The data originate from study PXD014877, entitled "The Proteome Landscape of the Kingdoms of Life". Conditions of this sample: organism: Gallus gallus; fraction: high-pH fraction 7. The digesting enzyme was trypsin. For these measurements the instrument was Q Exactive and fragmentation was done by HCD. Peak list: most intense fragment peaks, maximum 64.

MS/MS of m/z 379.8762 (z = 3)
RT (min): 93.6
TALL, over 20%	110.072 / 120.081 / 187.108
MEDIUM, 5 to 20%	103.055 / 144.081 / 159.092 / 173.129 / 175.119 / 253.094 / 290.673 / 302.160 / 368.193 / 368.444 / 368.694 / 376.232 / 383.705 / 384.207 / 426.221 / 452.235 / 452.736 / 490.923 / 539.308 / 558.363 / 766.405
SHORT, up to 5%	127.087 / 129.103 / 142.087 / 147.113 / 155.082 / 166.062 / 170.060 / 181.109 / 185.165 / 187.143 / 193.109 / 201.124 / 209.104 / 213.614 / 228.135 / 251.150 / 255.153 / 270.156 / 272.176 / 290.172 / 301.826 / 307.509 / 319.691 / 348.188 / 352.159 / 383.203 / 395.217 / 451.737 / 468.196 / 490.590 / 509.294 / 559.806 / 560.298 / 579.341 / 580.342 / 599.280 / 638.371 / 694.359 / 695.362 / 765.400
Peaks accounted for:
- y1 +R, 175.12
- y3 +H[Carbamidomethyl]G, 426.22
- y3^2, 213.61
- y4 +I, 539.31
- y4^2, 270.16
- y5 +V, 638.37
- y5^2, 319.69
- y6^2 +L, 376.23
- immonium H, 110.07
- immonium W, 159.09
Proposed sequence: EAWLVIH[Carbamidomethyl]GR (prob. 0.55)